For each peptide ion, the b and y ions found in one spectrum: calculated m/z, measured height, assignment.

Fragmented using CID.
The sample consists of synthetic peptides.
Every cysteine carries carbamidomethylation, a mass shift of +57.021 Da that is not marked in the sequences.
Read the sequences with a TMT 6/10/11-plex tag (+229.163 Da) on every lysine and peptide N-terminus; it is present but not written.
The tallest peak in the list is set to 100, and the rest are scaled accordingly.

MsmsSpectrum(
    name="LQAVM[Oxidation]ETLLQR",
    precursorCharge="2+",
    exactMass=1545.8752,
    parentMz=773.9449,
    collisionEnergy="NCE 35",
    peakList=[(343.254, 50, "b1"), (471.313, 50, "b2"), (630.393, 100, "y5"), (641.418, 50, "b4"), (1204.635, 50, "y10")]
)

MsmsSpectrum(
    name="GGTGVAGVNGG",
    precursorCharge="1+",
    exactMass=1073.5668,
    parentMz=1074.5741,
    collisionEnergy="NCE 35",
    peakList=[(344.213, 3, "b2"), (445.261, 12, "b3"), (474.231, 5, "y6"), (502.282, 33, "b4"), (573.299, 43, "y7"), (601.351, 74, "b5"), (672.388, 66, "b6"), (729.409, 88, "b7"), (731.368, 2, "y9"), (788.390, 2, "y10"), (828.478, 100, "b8"), (942.521, 78, "b9"), (999.542, 26, "b10")]
)

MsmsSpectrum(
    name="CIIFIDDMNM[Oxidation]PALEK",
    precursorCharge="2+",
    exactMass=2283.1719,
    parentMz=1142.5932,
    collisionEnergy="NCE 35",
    peakList=[(376.276, 24, "y1"), (390.201, 25, "b1"), (503.285, 34, "b2"), (505.318, 20, "y2"), (616.369, 65, "b3"), (618.402, 17, "y3"), (689.440, 4, "y4"), (763.437, 68, "b4"), (786.492, 90, "y5"), (876.521, 54, "b5"), (933.528, 10, "y6"), (947.996, 1, "y14++"), (991.548, 100, "b6"), (1047.571, 13, "y7"), (1106.575, 90, "b7"), (1178.611, 30, "y8"), (1237.616, 20, "b8"), (1293.638, 44, "y9"), (1351.659, 31, "b9"), (1408.665, 33, "y10"), (1498.694, 26, "b10"), (1521.749, 13, "y11"), (1666.784, 4, "b12"), (1668.818, 22, "y12"), (1779.868, 6, "b13"), (1781.901, 10, "y13"), (1894.986, 2, "y14"), (1908.911, 10, "b14")]
)

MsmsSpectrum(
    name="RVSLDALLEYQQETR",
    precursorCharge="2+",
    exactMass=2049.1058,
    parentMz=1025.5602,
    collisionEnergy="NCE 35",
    peakList=[(386.271, 3, "b1"), (485.340, 1, "b2"), (533.268, 1, "y4"), (572.372, 1, "b3"), (613.869, 1, "b9++"), (661.326, 1, "y5"), (685.456, 5, "b4"), (695.401, 1, "b10++"), (759.430, 2, "b11++"), (783.394, 16, "y13++"), (800.483, 87, "b5"), (823.459, 1, "b12++"), (824.390, 24, "y6"), (871.520, 2, "b6"), (887.980, 4, "b13++"), (938.504, 6, "b14++"), (953.432, 4, "y7"), (984.604, 4, "b7"), (1066.516, 3, "y8"), (1097.688, 5, "b8"), (1179.600, 3, "y9"), (1226.731, 14, "b9"), (1250.638, 100, "y10"), (1365.664, 5, "y11"), (1389.794, 2, "b10"), (1478.749, 2, "y12"), (1517.853, 2, "b11"), (1565.781, 4, "y13"), (1645.911, 1, "b12"), (1664.849, 6, "y14"), (1774.954, 9, "b13"), (1876.001, 2, "b14")]
)

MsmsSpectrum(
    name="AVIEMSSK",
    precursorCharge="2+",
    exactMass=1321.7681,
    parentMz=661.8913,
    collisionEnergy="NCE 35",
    peakList=[(301.207, 53, "b1"), (376.276, 19, "y1"), (400.276, 70, "b2"), (462.257, 2, "y6++"), (463.308, 26, "y2"), (511.791, 3, "y7++"), (513.360, 52, "b3"), (550.340, 43, "y3"), (642.402, 68, "b4"), (681.380, 71, "y4"), (773.443, 34, "b5"), (810.423, 76, "y5"), (860.475, 16, "b6"), (923.507, 100, "y6"), (947.507, 7, "b7"), (1022.575, 55, "y7")]
)

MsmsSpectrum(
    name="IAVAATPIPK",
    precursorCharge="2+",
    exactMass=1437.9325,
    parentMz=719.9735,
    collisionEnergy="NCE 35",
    peakList=[(343.254, 14, "b1"), (376.276, 4, "y1"), (414.291, 23, "b2"), (428.279, 7, "y6++"), (473.328, 100, "y2"), (513.360, 32, "b3"), (584.397, 29, "b4"), (586.413, 4, "y3"), (655.434, 40, "b5"), (683.465, 62, "y4"), (756.482, 58, "b6"), (784.513, 22, "y5"), (855.550, 18, "y6"), (926.587, 26, "y7"), (966.619, 31, "b8"), (1025.656, 9, "y8"), (1096.693, 13, "y9")]
)

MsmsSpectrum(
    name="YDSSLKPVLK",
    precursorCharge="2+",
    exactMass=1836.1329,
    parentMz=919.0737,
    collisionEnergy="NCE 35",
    peakList=[(376.276, 21, "y1"), (393.234, 7, "b1"), (489.360, 17, "y2"), (508.260, 40, "b2"), (521.873, 5, "y5++"), (576.837, 9, "b6++"), (578.415, 5, "y6++"), (588.428, 6, "y3"), (595.292, 7, "b3"), (621.931, 15, "y7++"), (625.363, 3, "b7++"), (665.447, 97, "y8++"), (674.897, 10, "b8++"), (682.325, 11, "b4"), (685.481, 100, "y4"), (722.961, 4, "y9++"), (731.440, 17, "b9++"), (795.409, 15, "b5"), (1042.739, 19, "y5"), (1152.667, 70, "b6"), (1155.823, 6, "y6"), (1242.855, 7, "y7"), (1249.719, 3, "b7"), (1329.887, 29, "y8"), (1348.788, 13, "b8"), (1444.914, 4, "y9"), (1461.872, 17, "b9")]
)